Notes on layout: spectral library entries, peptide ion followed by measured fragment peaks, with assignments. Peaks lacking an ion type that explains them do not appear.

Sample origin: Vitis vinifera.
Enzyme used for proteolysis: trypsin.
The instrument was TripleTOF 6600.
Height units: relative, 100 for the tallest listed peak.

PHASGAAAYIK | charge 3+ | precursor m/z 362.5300
BEGIN PEAKS
(110.07 | 8) "immonium H"
(115.09 | 15) "internal AA-CO"
(116.09 | 2) "internal AA-CO M+1"
(129.10 | 9) "y1-H2O"
(130.09 | 7) "y1-NH3"
(136.08 | 29) "immonium Y"
(143.08 | 16) "internal AA"
(145.06 | 2) "internal SG"
(147.11 | 26) "y1"
(207.12 | 15) "a2"
(209.10 | 3) "internal HA"
(235.12 | 28) "b2"
(242.19 | 3) "y2-H2O"
(247.65 | 13) "y4^2+"
(260.20 | 24) "y2"
(261.13 | 15) "b6^2+"
(283.17 | 46) "y5^2+"
(296.65 | 5) "b7^2+"
(306.15 | 10) "b3"
(332.16 | 9) "b8^2+"
(422.21 | 3) "a5"
(423.26 | 43) "y3"
(424.27 | 17) "y3 M+1"
(432.20 | 9) "b5-H2O"
(450.21 | 64) "b5"
(451.22 | 9) "b5 M+1"
(493.25 | 12) "a6"
(494.30 | 87) "y4"
(503.24 | 9) "b6-H2O"
(521.25 | 100) "b6"
(564.29 | 6) "a7"
(565.33 | 58) "y5"
(574.27 | 3) "b7-H2O"
(592.28 | 27) "b7"
(619.34 | 3) "y6-NH3"
(636.37 | 3) "y6"
(663.33 | 6) "b8"
(693.39 | 5) "y7"
END PEAKS
Match confidence: 98%